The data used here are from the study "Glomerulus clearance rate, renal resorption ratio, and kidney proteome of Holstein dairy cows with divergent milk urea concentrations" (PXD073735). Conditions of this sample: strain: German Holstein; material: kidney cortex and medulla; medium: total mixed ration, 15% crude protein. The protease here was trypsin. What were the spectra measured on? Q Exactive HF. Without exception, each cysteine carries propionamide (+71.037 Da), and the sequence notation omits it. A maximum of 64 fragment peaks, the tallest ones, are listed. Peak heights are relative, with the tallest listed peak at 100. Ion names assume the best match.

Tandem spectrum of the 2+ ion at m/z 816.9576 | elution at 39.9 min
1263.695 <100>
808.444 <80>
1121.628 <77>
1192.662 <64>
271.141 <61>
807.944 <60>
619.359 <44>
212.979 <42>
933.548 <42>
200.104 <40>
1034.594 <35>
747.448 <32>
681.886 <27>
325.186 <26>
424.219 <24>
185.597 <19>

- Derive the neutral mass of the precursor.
  1631.901 Da, i.e. (m/z − 1.00728) × 2.

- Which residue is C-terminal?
  R, that is, arginine.

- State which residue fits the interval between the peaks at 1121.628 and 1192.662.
  For a gap of 71.034, the match is alanine (A), with residue mass 71.037.

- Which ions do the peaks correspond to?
  619.359 (y5), 747.448 (y6), 933.548 (y8), 1034.594 (y9), 1121.628 (y10), 1192.662 (y11), 1263.695 (y12), 681.886 (y13²⁺), 200.104 (b2), 271.141 (b3), 424.219 (b5-NH3), 807.944 (prec-H2O²⁺), 808.444 (prec-NH3²⁺)

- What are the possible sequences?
  * QAAVAASTSVKPIFSR, 99%

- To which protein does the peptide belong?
  NADH dehydrogenase [ubiquinone] 1 alpha subcomplex subunit 6 (NDUFA6, Q02366), residues 8 to 23.